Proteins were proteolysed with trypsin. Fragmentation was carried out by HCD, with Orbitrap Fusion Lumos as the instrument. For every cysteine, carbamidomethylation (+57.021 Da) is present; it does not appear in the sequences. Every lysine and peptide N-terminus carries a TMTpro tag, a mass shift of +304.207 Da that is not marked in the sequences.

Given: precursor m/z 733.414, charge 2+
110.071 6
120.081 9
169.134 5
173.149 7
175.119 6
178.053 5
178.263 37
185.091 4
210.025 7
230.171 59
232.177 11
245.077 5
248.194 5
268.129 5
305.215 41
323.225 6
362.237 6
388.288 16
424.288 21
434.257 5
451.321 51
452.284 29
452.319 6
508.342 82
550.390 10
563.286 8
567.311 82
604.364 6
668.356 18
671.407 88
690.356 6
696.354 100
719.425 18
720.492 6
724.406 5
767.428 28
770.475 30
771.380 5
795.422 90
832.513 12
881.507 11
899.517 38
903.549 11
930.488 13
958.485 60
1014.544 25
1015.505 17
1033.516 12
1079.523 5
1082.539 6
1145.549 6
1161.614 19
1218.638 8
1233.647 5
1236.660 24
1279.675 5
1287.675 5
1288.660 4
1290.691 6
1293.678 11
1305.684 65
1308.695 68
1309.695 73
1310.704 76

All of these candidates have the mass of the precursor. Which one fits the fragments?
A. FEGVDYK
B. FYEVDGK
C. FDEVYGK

C. The number of matched b and y ions is 4 for A, 6 for B and 12 for C.

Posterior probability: 99%
Marked peaks: 451.32 = y1 | 508.34 = y2 | 671.41 = y3 | 770.48 = y4 | 899.52 = y5 | 1014.54 = y6 | 452.28 = b1 | 567.31 = b2 | 696.35 = b3 | 795.42 = b4 | 958.49 = b5 | 1015.51 = b6 | 881.51 = y5-18 | 424.29 = a1 | 668.36 = a3 | 767.43 = a4 | 930.49 = a5 | 724.41 = parent-18^2 | 245.08 = int(DE) | 120.08 = imm F | 305.22 = intact tag